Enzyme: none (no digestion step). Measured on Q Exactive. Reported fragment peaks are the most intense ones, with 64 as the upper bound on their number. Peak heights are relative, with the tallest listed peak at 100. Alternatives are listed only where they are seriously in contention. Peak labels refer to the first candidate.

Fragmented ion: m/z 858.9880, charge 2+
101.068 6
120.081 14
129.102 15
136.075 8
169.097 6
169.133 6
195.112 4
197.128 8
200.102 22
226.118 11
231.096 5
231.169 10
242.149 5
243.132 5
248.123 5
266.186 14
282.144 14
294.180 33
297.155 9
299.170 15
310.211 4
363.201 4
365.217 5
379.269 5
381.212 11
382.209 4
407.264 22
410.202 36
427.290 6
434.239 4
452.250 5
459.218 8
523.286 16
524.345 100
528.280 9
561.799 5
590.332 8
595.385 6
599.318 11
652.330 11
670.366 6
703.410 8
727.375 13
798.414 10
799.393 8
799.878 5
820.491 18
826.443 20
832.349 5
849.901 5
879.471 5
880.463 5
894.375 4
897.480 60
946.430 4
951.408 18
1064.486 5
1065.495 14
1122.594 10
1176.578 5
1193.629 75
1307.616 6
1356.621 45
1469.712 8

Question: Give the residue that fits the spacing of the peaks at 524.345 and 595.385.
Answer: Observed difference: 71.040. Matching residue: alanine (A). Residue mass: 71.037.

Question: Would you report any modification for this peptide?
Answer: No, none to report.

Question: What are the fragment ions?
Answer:
120.081 immonium F
169.097 b2
169.133 VP-CO internal
195.112 PP internal
197.128 VP internal
200.102 AQ internal
226.118 PQ internal
231.169 y2
282.144 PPS internal
294.180 PPV internal
297.155 PQA internal
299.170 AQV internal
310.211 PVL internal
365.217 APPV internal
381.212 PPSV internal
407.264 PPVL internal
427.290 y4
434.239 b5-H2O
452.250 b5
524.345 y5
528.280 PPSVF internal
590.332 PQAPPV internal
595.385 y6
599.318 b6
798.414 b8
820.491 y8
879.471 b9-H2O
880.463 b9-NH3
897.480 b9
1122.594 b11
1193.629 b12

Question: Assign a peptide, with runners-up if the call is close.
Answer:
1. APPSVFAQVPQAPPVLV	secure

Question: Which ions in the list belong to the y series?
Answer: y2, y4, y5, y6 and y8.

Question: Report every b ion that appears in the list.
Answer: b2, b5, b6, b8, b9, b11 and b12.

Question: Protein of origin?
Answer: Aspartate aminotransferase, cytoplasmic (Got1, P05201), residues 2 to 18.